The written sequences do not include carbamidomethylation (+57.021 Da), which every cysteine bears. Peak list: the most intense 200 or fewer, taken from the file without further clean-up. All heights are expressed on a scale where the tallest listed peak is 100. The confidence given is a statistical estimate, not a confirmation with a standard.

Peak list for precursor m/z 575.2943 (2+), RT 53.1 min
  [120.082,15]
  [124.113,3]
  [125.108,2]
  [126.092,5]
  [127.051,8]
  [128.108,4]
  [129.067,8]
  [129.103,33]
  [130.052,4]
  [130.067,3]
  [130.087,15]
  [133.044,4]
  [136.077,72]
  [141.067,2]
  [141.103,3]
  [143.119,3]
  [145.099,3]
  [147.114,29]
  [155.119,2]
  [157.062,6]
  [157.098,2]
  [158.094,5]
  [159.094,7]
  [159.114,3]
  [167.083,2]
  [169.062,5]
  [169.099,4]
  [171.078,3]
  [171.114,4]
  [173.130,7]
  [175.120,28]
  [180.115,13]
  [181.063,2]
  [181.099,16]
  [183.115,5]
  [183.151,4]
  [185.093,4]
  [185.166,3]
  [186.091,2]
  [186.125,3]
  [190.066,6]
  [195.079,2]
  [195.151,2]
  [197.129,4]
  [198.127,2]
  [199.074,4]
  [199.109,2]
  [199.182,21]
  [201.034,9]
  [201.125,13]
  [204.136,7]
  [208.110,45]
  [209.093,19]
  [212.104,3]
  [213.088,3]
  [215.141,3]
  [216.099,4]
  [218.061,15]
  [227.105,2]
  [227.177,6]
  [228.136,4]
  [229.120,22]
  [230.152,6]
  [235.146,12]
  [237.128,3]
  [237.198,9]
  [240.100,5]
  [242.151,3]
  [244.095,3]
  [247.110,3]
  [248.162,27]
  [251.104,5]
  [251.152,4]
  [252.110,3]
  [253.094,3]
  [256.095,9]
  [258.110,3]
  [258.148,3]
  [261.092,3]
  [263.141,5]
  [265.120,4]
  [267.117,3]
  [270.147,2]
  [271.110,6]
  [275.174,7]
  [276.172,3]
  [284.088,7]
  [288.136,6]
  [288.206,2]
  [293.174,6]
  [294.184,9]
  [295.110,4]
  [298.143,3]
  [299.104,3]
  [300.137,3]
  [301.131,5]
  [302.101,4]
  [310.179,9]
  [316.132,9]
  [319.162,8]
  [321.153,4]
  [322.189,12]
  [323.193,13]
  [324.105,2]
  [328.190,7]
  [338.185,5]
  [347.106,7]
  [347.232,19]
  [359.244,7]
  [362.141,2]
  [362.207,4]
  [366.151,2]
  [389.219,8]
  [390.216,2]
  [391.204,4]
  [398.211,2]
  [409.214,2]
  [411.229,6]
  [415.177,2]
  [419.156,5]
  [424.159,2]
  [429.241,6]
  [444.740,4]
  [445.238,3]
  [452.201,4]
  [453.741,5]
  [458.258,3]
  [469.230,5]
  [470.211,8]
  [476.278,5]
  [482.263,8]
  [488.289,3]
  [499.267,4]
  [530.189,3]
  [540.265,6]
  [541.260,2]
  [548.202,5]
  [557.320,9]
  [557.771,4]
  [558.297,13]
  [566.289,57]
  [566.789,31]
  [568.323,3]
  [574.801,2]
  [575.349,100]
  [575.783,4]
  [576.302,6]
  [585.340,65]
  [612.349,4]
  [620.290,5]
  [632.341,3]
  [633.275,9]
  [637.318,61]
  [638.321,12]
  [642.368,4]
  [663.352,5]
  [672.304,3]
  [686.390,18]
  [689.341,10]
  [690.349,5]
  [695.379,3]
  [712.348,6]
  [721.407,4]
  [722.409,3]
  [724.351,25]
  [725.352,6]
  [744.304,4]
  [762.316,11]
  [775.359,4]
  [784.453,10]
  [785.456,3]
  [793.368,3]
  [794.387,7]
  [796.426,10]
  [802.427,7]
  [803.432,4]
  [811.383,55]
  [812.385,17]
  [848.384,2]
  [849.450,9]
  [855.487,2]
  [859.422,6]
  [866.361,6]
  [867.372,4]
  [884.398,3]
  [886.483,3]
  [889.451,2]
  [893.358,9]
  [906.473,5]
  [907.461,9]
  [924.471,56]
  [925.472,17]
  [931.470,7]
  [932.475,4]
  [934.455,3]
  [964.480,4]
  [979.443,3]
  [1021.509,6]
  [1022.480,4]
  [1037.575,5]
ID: QPISSPAMYR
How sure: confident
Modifications: none | Molecular formula: C50H80N14O15S | Monoisotopic mass: 1148.5648 Da | Matched intensity: 33% | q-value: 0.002 | Observed mass: 1148.574 Da
Labelled peaks:
* 136.08 = Y immonium
* 158.09 = y1-NH3
* 175.12 = y1
* 198.13 = a2
* 208.11 = b2-H2O
* 209.09 = b2-NH3
* 319.16 = y5(2+)
* 338.19 = y2
* 366.15 = internal AMY
* 409.21 = b4-NH3
* 452.20 = y3-NH3
* 469.23 = y3
* 482.26 = internal PISSP
* 540.27 = y4
* 566.29 = precursor-H2O(2+)
* 566.79 = precursor-H2O(2+) iso1
* 620.29 = y5-NH3
* 637.32 = y5
* 638.32 = y5 iso1
* 663.35 = b7-H2O
* 724.35 = y6
* 725.35 = y6 iso1
* 793.37 = y7-H2O
* 794.39 = b8-H2O
* 811.38 = y7
* 812.39 = y7 iso1
* 924.47 = y8
* 925.47 = y8 iso1

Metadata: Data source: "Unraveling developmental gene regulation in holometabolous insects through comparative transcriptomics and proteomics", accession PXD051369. Biological source: Bombyx mori. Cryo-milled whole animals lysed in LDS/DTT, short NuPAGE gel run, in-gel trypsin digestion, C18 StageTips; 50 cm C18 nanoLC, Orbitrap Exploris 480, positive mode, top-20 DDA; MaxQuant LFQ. Sample details: material: whole animal; time: egg, freshly laid (white); stage: egg. The enzyme used for digestion was trypsin. Measured on Orbitrap Exploris 480 (HCD).